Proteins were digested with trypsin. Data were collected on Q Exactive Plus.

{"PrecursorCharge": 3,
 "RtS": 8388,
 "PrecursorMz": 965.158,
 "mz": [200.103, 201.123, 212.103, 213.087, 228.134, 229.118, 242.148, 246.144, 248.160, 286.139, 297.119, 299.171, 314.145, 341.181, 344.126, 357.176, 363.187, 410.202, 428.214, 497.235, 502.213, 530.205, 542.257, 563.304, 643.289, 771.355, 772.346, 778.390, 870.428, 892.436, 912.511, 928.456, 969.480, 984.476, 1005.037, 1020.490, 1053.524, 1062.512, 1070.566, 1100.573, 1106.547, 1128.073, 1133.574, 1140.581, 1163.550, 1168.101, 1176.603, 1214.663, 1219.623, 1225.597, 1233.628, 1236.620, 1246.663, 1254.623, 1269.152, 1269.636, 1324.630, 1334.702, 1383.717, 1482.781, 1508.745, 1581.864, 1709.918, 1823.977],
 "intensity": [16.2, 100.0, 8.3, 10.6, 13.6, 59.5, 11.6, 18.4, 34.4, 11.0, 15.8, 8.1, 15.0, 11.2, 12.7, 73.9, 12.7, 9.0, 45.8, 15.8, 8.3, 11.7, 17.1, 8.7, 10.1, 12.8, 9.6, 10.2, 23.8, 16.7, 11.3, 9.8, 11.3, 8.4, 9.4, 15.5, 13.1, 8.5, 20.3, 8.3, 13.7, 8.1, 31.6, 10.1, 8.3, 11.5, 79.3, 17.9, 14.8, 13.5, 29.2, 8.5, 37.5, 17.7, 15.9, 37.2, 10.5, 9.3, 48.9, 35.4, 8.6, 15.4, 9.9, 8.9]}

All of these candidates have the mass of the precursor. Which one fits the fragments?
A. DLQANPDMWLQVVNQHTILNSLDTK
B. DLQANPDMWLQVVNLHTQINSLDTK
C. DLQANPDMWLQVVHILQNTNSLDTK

C = DLQANPDMWLQVVHILQNTNSLDTK. b and y ions that find a matching peak: 17 for A, 17 for B and 22 for C.

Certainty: 99%
Peak annotations: QA internal (200.103) | a2+ (201.123) | NP internal (212.103) | PD internal (213.087) | QV internal (228.134) | b2+ (229.118) | LQ internal (242.148) | y2+ (248.160) | QAN internal (314.145) | PDM internal (344.126) | b3+ (357.176) | y3+ (363.187) | b4-H2O+ (410.202) | b4+ (428.214) | PDMW internal (530.205) | b5+ (542.257) | y5+ (563.304) | PDMWL internal (643.289) | y7+ (778.390) | y8+ (892.436) | y17++ (1005.037) | y9+ (1020.490) | y18++ (1070.566) | y19++ (1128.073) | y10+ (1133.574) | y20-NH3++ (1168.101) | y20++ (1176.603) | y21++ (1233.628) | y11+ (1246.663) | y22++ (1269.152) | y12+ (1383.717) | y13+ (1482.781) | y14+ (1581.864) | y15+ (1709.918)